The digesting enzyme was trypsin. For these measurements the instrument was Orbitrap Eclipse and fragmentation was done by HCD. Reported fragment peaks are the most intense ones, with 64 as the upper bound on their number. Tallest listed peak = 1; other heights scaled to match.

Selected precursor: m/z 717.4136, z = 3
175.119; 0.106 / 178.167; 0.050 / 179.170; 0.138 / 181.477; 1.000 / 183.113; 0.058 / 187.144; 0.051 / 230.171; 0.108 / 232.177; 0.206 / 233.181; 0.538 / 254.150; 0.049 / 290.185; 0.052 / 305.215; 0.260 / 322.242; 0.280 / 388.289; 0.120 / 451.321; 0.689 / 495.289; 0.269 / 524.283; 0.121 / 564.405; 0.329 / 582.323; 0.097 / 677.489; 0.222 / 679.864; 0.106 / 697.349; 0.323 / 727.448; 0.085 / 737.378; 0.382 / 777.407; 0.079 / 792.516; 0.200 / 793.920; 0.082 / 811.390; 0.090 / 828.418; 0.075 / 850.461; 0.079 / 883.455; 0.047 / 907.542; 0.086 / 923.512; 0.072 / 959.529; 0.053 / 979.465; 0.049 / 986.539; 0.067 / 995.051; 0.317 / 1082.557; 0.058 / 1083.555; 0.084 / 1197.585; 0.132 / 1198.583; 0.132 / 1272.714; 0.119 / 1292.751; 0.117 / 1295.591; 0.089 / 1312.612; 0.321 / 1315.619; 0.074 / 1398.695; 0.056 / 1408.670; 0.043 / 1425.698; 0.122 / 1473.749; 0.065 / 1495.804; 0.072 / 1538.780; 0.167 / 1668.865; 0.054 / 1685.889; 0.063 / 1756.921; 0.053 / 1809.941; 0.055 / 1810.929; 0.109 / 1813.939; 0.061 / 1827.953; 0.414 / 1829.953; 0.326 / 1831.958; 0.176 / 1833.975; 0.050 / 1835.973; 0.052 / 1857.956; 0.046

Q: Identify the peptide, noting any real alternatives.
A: [+304.2071]-W[+3.9949]SDNK[+304.2071]DDILK[+304.2071] (prob. 0.90)

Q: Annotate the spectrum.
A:
451.32 y1
564.41 y2
677.49 y3
792.52 y4
907.54 y5
727.45 y7++
495.29 b1
582.32 b2
697.35 b3
811.39 b4
679.86 b6++
1473.75 b7
737.38 b7++
793.92 b8++
850.46 b9++
777.41 DNK[+304.2071]D internal
305.22 cleaved tag